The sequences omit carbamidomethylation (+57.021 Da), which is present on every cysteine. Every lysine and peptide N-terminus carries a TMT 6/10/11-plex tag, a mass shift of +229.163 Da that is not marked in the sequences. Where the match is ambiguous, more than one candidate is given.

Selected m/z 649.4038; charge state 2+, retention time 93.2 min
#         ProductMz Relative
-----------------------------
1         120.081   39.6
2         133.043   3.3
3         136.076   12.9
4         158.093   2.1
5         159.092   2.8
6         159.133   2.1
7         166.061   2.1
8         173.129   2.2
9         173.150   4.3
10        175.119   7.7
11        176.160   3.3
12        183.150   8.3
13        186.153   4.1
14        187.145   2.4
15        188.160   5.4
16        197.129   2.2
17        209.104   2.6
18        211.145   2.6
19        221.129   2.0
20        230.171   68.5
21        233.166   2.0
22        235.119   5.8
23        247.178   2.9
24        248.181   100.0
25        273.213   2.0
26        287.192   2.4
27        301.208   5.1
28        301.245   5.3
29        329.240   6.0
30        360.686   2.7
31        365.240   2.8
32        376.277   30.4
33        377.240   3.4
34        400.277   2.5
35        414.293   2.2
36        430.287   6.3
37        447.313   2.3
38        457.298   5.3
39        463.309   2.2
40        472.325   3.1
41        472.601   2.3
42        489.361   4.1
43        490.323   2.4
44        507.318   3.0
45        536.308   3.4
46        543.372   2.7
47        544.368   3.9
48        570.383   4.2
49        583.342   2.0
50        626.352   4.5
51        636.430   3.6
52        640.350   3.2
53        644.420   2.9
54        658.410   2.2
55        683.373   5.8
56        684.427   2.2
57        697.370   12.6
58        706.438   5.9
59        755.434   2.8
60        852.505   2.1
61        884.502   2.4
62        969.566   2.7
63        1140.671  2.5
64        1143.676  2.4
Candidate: VTITFMK - 0.99
Chemical formula: C55[13C]8H106N10[15N]2O14S
Monoisotopic mass: 1296.7881 Da
Precursor error: +3.8 ppm
Bonds covered: 6 of 6
Species: Mus musculus
Neutral mass: 1296.793 Da
Residues whose order the peaks leave open: none
Assigned peaks: immonium F 120.081, cleaved tag 230.171, a1 301.245, b1 329.240, y1 376.277, b2 430.287, y2 507.318, b3 543.372, b4 644.420, y4 755.434, y6 969.566

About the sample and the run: Sample from Mus musculus. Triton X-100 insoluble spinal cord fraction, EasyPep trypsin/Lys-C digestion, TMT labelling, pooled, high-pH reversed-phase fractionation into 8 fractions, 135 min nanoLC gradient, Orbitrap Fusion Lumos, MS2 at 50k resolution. Sample details: material: spinal cord, Triton X-100 insoluble fraction; extract: 0.5% Triton X-100 insoluble fraction. Cleaved with trypsin. Spectra from Orbitrap Fusion Lumos.